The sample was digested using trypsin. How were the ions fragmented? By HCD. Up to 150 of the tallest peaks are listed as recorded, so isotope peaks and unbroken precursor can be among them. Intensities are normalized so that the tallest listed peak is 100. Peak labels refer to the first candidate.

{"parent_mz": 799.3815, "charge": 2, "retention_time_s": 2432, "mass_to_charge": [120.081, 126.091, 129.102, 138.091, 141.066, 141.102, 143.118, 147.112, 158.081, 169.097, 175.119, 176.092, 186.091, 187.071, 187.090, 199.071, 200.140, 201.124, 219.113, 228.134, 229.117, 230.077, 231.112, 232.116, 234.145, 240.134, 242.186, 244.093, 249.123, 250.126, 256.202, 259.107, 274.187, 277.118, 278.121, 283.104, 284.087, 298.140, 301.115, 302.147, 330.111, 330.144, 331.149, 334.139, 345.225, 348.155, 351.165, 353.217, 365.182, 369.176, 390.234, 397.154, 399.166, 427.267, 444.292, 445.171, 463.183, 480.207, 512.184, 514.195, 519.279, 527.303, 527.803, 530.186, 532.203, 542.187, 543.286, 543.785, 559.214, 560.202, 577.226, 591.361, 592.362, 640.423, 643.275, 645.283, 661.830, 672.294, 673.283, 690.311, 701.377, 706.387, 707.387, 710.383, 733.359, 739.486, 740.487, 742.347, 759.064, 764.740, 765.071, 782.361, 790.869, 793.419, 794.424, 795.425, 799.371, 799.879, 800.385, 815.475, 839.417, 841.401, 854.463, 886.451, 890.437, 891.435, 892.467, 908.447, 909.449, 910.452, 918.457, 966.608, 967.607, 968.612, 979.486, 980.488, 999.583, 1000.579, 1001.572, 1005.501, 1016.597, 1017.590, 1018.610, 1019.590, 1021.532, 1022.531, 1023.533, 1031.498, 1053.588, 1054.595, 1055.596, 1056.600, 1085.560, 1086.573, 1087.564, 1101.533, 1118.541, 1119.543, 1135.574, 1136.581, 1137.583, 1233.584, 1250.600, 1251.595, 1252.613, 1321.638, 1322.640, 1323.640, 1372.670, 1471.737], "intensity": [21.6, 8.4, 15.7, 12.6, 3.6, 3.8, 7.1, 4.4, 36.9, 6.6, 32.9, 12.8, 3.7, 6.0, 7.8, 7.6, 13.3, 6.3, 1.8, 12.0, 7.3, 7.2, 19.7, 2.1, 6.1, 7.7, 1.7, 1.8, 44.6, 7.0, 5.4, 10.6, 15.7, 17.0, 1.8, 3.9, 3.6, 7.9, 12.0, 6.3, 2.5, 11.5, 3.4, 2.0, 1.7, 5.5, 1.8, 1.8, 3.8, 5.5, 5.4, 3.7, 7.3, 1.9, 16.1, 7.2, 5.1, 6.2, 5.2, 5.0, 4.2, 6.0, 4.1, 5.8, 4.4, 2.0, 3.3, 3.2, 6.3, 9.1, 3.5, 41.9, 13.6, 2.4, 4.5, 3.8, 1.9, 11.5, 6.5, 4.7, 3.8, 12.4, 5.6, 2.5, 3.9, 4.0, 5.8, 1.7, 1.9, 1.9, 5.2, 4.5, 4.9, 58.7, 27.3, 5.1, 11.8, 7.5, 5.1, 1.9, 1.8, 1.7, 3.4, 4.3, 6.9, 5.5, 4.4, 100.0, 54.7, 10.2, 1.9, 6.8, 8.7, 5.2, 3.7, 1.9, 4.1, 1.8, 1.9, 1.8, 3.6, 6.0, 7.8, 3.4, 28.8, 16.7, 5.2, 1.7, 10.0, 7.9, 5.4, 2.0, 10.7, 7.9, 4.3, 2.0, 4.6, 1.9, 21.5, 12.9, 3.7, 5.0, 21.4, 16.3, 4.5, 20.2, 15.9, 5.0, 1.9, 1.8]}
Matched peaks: y1+ +R at 175.119, y2+ +V at 274.187, y3+ +K[Acetyl] at 444.292, y4+ +F at 591.361, y5+ +D at 706.387, y6+ +S at 793.419, y7+ +D at 908.447, y8+ +L at 1021.532, y9+ +N at 1135.574, y10+ +D at 1250.600, y11+ +A at 1321.638, b2+ +EF at 277.118, b3+ +A at 348.155, b4+ +D at 463.183, b5+ +N at 577.226, b6+ +L at 690.311, y3-NH3+ at 427.267, y7-H2O+ at 890.437, y9-NH3+ at 1118.541, y10-NH3+ at 1233.584, b2-H2O+ at 259.107, b3-H2O+ at 330.144, b4-H2O+ at 445.171, b5-H2O+ at 559.214, b5-NH3+ at 560.202, b6-H2O+ at 672.294, b6-NH3+ at 673.283, a2+ at 249.123, prec-NH3++ at 790.869, int(AD) at 187.071, int(NL-CO) at 200.140, int(LD-CO) at 201.124, int(FA) at 219.113, int(NL) at 228.134, int(LD) at 229.117, int(DN) at 230.077, int(ADN) at 301.115, int(FAD) at 334.139, F immonium at 120.081, K(ac)-NH3 immonium at 126.091, K(ac) immonium at 143.118, a2+ 13C at 250.126, b2+ 13C at 278.121, b3-H2O+ 13C at 331.149, y4+ 13C at 592.362, y5+ 13C at 707.387, y6+ 13C at 794.424, y6+ 13C2 at 795.425, y7-H2O+ 13C at 891.435, y7+ 13C at 909.449, y7+ 13C2 at 910.452, y8+ 13C at 1022.531, y8+ 13C2 at 1023.533, y9-NH3+ 13C at 1119.543, y9+ 13C at 1136.581, y9+ 13C2 at 1137.583, y10+ 13C at 1251.595, y11+ 13C at 1322.640, y11+ 13C2 at 1323.640
Match: EFADNLDSDFK[Acetyl]VR - probable, 90%
Modified residues: acetylation on K11; Matched intensity: 64%; Measured neutral mass: 1596.748 Da; Order taken from the database: E1-F2